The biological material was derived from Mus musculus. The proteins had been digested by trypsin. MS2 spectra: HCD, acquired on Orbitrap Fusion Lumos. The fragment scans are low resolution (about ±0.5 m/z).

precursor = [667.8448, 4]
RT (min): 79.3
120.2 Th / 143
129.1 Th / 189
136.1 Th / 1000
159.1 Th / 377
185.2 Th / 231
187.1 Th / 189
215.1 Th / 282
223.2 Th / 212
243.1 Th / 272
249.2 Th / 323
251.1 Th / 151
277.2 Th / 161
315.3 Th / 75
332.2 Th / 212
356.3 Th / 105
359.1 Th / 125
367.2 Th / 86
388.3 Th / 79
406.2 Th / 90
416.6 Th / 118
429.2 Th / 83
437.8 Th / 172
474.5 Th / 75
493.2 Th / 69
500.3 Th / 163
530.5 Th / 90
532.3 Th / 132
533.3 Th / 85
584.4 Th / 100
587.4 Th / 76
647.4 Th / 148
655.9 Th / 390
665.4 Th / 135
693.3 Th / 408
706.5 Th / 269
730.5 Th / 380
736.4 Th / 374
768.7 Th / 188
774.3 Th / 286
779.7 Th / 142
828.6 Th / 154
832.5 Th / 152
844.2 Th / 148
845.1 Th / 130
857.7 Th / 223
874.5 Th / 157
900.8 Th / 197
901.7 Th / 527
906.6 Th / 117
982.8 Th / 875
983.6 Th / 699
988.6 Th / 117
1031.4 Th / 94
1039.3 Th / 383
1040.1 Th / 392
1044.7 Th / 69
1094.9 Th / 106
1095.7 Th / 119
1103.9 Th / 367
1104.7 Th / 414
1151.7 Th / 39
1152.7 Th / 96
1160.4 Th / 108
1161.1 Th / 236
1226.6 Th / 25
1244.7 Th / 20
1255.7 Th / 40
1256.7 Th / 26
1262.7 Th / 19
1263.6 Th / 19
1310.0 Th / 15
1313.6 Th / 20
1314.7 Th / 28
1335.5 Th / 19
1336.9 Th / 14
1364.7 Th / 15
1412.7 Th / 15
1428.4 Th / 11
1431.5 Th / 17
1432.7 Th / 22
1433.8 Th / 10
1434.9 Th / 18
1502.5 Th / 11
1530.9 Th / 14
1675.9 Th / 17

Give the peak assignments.
ion	m/z
Y immonium	136.1
y16++	982.8
y17+++	693.3
y17++	1039.3
a2+	159.1
y18+++	736.4
y18++	1103.9
b3-H2O+	332.2
y15++	900.8
b2+	187.1
y7+	832.5
y5+	647.4
y14++	844.2
y13++	779.7
y11++	665.4
y4+	532.3
y19++	1160.4
y6++	388.3
y10++	587.4
y5-H2O++	315.3

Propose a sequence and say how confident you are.
- VSYLEIYNEEVRDLLGKDQTQR [confident, 99%]

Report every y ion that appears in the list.
y4, y5, y6, y7, y10, y11, y13, y14, y15, y16, y17, y18 and y19.

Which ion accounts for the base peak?
The ion Y immonium accounts for m/z 136.1: the immonium ion of tyrosine.

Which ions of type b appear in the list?
b2.

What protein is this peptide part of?
Kinesin-like protein KIF3A (Kif3a, P28741), residues 147 to 168.